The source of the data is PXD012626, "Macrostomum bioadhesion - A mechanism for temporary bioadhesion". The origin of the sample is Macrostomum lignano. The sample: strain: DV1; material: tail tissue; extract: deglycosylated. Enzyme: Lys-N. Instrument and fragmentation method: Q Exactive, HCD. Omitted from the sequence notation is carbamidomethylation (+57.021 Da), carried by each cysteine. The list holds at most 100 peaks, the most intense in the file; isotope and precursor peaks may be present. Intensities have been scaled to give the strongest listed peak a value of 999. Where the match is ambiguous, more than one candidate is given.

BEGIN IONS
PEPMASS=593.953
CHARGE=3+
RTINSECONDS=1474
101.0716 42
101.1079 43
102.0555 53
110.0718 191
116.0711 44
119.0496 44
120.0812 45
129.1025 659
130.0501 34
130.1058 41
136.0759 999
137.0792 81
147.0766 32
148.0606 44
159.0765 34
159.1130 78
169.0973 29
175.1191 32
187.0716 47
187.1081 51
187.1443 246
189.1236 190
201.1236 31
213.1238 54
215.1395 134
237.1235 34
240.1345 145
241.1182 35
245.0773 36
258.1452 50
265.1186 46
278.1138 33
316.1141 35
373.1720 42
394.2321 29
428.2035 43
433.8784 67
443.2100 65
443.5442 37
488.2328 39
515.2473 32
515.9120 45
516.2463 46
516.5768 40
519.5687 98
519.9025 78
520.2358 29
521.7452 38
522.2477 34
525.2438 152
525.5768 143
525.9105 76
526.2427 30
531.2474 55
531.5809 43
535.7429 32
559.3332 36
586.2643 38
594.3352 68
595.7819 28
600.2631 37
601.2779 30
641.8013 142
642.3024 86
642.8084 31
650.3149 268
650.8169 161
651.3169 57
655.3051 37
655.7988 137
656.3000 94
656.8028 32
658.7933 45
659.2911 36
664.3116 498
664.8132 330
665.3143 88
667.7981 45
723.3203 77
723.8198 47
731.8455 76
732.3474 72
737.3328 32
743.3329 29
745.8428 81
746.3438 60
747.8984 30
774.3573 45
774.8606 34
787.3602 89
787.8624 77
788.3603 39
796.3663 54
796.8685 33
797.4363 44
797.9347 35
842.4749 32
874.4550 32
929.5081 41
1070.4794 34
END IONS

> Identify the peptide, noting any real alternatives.
1. KEDAANNYARGHYTIG: 99%

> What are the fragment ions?
101.1079 a1, 102.0555 E immonium, 110.0718 H immonium, 136.0759 Y immonium, 137.0792 Y immonium isotope, 159.0765 internal-DA-CO, 187.0716 internal-DA, 187.1443 internal-TI-CO, 189.1236 y2, 215.1395 internal-TI, 237.1235 internal-YT-CO, 240.1345 b2-H2O, 241.1182 b2-NH3, 245.0773 internal-ED, 258.1452 b2, 265.1186 internal-YT, 278.1138 internal-NY, 316.1141 internal-EDA, 373.1720 b3, 515.2473 b5, 595.7819 b11^2+, 655.3051 b12-H2O^2+, 655.7988 b12-NH3^2+, 656.3000 b12-NH3^2+ isotope, 656.8028 b12-NH3^2+ 2nd isotope, 664.3116 b12^2+, 664.8132 b12^2+ isotope, 665.3143 b12^2+ 2nd isotope, 737.3328 b13-NH3^2+, 743.3329 b7, 745.8428 b13^2+, 746.3438 b13^2+ isotope, 787.3602 b14-H2O^2+, 787.8624 b14-H2O^2+ isotope, 788.3603 b14-H2O^2+ 2nd isotope, 796.3663 b14^2+, 796.8685 b14^2+ isotope, 874.4550 y8

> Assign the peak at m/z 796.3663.
m/z: 796.3663 | Ion: b14^2+ | Description: the first 14 residues (KEDAANNYARGHYT), charge 2+

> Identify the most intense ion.
Assignment for m/z 136.0759: Y immonium, i.e. the immonium ion of tyrosine.